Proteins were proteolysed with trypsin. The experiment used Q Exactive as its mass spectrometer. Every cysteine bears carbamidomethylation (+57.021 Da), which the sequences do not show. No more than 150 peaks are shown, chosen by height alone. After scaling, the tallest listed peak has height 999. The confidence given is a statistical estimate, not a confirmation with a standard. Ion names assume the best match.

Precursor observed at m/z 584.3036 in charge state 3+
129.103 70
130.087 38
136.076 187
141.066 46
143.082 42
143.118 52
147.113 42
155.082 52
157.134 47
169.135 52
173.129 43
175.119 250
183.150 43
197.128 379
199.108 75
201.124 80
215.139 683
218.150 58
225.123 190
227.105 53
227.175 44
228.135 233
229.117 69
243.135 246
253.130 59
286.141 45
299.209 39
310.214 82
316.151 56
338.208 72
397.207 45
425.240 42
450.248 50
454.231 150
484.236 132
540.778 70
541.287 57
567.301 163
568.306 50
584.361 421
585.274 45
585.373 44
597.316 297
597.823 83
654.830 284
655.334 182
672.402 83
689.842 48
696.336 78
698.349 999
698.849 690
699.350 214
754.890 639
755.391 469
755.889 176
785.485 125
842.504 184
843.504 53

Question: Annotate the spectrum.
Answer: 173.129 [int. IS-CO], 175.119 [y(1)], 201.124 [int. IS], 215.139 [a(2)], 225.123 [b(2)-H2O], 227.175 [int. LI], 229.117 [int. DI], 243.135 [b(2)], 316.151 [int. ISD], 338.208 [b(3)-H2O], 425.240 [b(4)-H2O], 484.236 [y(8)^2+], 540.778 [y(9)^2+], 567.301 [y(5)], 568.306 [y(5) isotope], 597.316 [y(10)^2+], 597.823 [y(10)^2+ isotope], 654.830 [y(11)^2+], 655.334 [y(11)^2+ isotope], 689.842 [y(12)-NH3^2+], 696.336 [y(6)], 698.349 [y(12)^2+], 698.849 [y(12)^2+ isotope], 699.350 [y(12)^2+ 2nd isotope], 754.890 [y(13)^2+], 755.391 [y(13)^2+ isotope], 755.889 [y(13)^2+ 2nd isotope]

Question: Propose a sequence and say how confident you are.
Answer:
- ELISDILRDEGFSTR | 99%

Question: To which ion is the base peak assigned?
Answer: m/z 698.349 is assigned as y(12)^2+, that is, the last 12 residues (SDILRDEGFSTR), charge 2+.

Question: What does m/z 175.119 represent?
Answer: That peak, m/z 175.119, is y(1): the last residue (R), charge 1+.

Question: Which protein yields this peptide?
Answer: Nif-specific regulatory protein (Pden_4127, A1B9J7), residues 15 to 29.

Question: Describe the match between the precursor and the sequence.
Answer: We calculate m/z 584.3039, so the error is -0.4 ppm.